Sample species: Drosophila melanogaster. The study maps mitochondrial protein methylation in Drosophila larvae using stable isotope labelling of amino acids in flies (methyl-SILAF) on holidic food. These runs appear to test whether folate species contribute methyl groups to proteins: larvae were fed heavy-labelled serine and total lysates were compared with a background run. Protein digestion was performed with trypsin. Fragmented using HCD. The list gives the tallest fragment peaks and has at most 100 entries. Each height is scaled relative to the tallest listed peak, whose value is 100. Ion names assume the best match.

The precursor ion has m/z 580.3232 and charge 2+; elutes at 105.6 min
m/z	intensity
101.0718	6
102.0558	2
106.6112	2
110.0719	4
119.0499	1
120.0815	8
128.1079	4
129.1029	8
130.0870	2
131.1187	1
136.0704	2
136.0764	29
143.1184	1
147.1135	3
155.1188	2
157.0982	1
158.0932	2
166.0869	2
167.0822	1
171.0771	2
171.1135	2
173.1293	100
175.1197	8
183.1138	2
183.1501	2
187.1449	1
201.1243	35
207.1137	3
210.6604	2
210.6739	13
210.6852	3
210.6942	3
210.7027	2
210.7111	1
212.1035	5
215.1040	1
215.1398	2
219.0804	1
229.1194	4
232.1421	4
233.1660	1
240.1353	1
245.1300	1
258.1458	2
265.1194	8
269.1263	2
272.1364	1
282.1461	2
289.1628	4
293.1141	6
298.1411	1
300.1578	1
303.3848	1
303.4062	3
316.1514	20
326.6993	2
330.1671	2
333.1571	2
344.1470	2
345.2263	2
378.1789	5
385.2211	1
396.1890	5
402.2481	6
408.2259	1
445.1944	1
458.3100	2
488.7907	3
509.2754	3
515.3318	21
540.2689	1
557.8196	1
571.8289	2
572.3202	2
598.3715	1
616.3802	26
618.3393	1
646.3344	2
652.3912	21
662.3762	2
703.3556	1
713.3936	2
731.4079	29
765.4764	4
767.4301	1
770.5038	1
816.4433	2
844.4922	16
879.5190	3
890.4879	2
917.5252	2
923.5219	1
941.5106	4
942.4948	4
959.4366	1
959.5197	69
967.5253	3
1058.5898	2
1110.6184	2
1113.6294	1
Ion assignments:
  175.1197 y_1 +R
  289.1628 y_2 +N
  402.2481 y_3 +I
  515.3318 y_4 +L
  616.3802 y_5 +T
  731.4079 y_6 +D
  844.4922 y_7 +I
  959.5197 y_8 +D
  1058.5898 y_9 +V
  201.1243 b_2 +TV
  316.1514 b_3 +D
  158.0932 y_1-NH3
  272.1364 y_2-NH3
  385.2211 y_3-NH3
  598.3715 y_5-H2O
  713.3936 y_6-H2O
  941.5106 y_8-H2O
  942.4948 y_8-NH3
  183.1138 b_2-H2O
  298.1411 b_3-H2O
  173.1293 a_2
  187.1449 TL-CO internal
  215.1040 VD internal
  215.1398 TL internal
  229.1194 DI internal
  330.1671 IDT internal
  344.1470 DID internal
  445.1944 DIDT internal
Putative peptide: TVDIDTLINR - 0.99
Monoisotopic mass: 1158.6245 Da; Explained intensity: 61%; Backbone bonds with an ion: 9 of 9; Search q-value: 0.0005; Protein: Mitochondrial ribosomal protein S11 (mRpS11, Q9VEN6); Protein positions: 57-66; Residues the ladder does not order: none